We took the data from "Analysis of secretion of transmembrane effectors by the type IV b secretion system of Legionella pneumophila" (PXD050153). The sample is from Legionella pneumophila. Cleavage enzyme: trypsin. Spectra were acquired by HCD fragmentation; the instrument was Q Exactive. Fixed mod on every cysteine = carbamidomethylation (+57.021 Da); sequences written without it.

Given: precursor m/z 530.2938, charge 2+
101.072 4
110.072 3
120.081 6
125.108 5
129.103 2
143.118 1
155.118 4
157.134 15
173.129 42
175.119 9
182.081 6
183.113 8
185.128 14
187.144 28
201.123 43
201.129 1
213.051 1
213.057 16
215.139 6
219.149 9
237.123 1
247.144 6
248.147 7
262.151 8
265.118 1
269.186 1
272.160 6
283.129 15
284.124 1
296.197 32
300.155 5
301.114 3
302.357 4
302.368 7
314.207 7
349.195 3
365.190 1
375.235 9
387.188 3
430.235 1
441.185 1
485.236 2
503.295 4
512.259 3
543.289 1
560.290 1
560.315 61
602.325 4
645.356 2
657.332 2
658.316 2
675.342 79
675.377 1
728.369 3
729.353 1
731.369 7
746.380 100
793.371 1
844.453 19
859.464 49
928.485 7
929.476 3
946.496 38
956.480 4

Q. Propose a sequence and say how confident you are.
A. LSLADGQISR (prob. 99%)

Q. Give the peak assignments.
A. immonium Q 101.072, int(LA-CO) 157.134, a2 173.129, y1 175.119, b2-H2O 183.113, int(LA) 185.128, b2 201.123, y2 262.151, int(SLA) 272.160, b3-H2O 296.197, int(LAD) 300.155, int(DGQ) 301.114, b3 314.207, y3 375.235, int(SLAD) 387.188, y8(2+) 430.235, y4 503.295, y5-NH3 543.289, y5 560.315, y6-H2O 657.332, y6-NH3 658.316, y6 675.342, y7-H2O 728.369, y7-NH3 729.353, y7 746.380, y8 859.464, y9-H2O 928.485, y9-NH3 929.476, y9 946.496

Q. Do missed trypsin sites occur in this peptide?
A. No.

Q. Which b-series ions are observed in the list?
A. b2 and b3.

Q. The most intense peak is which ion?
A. m/z 746.380 is y7: the last 7 residues (ADGQISR), charge 1+.

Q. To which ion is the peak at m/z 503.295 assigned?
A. The peak at m/z 503.295 is assigned to y4, which represents the last 4 residues (QISR), charge 1+.